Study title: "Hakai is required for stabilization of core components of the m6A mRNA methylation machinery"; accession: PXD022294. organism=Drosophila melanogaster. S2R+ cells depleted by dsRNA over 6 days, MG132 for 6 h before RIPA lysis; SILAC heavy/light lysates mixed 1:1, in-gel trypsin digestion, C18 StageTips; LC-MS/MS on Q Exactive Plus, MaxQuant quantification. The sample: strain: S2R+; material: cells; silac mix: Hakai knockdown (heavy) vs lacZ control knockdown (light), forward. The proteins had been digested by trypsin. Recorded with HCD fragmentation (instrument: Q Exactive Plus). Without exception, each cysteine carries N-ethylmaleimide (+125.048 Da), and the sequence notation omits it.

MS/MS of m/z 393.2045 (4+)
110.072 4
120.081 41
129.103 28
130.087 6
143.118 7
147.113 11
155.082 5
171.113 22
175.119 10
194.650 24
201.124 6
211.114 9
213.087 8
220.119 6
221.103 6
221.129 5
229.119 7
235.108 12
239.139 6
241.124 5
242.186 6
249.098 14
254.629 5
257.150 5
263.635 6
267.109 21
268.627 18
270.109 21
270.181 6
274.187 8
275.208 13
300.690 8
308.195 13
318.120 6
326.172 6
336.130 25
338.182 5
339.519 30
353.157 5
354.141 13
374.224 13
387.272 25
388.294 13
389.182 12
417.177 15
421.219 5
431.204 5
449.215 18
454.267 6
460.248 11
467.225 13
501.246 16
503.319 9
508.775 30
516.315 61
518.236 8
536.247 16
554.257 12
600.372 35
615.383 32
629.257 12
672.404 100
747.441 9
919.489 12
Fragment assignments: y_1 147.113 | y_2 275.208 | y_3 388.294 | y_3^2+ 194.650 | y_4 503.319 | y_5 600.372 | y_5^2+ 300.690 | y_6 747.441 | y_6^2+ 374.224 | y_8 919.489 | y_8^2+ 460.248 | y_9^2+ 508.775 | y_9^3+ 339.519 | b_2 267.109 | b_3 354.141 | b_4 467.225 | b_5 554.257 | y_1-H2O 129.103 | y_1-NH3 130.087 | b_2-H2O 249.098 | b_3-H2O 336.130 | b_4-H2O 449.215 | b_5-H2O 536.247 | b_5-H2O^2+ 268.627 | int. PG 155.082 | int. SI 201.124 | int. PD 213.087 | int. DI 229.119 | int. IK 242.186 | int. PGD 270.109 | int. PDI 326.172 | int. HSI 338.182 | int. PGDF 417.177 | int. PDIK 454.267 | int. PGDFPD 629.257 | H immonium 110.072 | F immonium 120.081
Assignment: EHSISPGDFPDIKK
Match probability: 99%
Modifications: none; Molecular formula: C70H108N18O23; Monoisotopic mass: 1568.7835 Da; Error: +3.4 ppm; Matched intensity: 57%; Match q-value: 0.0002; Protein's organism: Drosophila melanogaster; Measured neutral mass: 1568.789 Da
Likely co-fragmented peptide: LGVEIVR/2 at m/z 393.25, with b_2 171.113 | y_1 175.119 | b_3 270.181 | y_2 274.187 | y_3 387.272 | y_4 516.315 | y_5 615.383 | y_6 672.404